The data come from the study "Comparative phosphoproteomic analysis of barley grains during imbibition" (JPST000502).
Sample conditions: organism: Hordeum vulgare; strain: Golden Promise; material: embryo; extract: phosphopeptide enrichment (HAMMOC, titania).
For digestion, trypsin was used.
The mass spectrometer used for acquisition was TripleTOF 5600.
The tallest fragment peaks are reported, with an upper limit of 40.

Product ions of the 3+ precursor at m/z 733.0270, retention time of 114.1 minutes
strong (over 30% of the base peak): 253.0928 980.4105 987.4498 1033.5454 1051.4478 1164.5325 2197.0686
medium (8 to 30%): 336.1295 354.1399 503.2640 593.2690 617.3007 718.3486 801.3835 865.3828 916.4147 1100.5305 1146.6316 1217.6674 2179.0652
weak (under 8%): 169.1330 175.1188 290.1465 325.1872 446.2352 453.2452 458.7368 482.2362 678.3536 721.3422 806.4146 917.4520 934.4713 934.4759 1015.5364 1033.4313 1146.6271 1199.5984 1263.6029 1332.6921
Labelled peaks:
- 175.1188: y1 +R
- 290.1465: y2 +D
- 446.2352: y4 +GV
- 617.3007: y6 +NG
- 718.3486: y7 +T
- 865.3828: y8 +M[Oxidation]
- 980.4105: y9 +D
- 1051.4478: y10 +A
- 1164.5325: y11 +L
- 1263.6029: y12 +V
- 253.0928: b2 +DH
- 354.1399: b3 +T
- 482.2362: b4 +K
- 678.3536: b6 +PV
- 806.4146: b7 +Q
- 934.4759: b8 +Q
- 1033.5454: b9 +V
- 1146.6271: b10 +L
- 1217.6674: b11 +A
- 1332.6921: b12 +D
- 916.4147: y9-CH4SO
- 987.4498: y10-CH4SO
- 1033.4313: y10-H2O
- 1100.5305: y11-CH4SO
- 1199.5984: y12-CH4SO
- 801.3835: y15-NH3^2
- 336.1295: b3-H2O
- 917.4520: b8-NH3
- 458.7368: b8-H2O^2
- 1015.5364: b9-H2O
- 2197.0686: precursor
- 325.1872: PVQ internal
- 453.2452: PVQQ internal
Top candidate: DHTKPVQQVLADM[Oxidation]TNGGVDR
Est. probability: 99%
Other possibilities: none
Modifications: oxidation on M13 | Elemental formula: C90H149N29O33S | Calculated mass: 2196.0593 Da | Precursor mass error: -0.1 ppm | Bonds covered: 15 of 19 | Order not fixed by the main ion series: D1-H2, P5-V6, N15-G16, G17-V18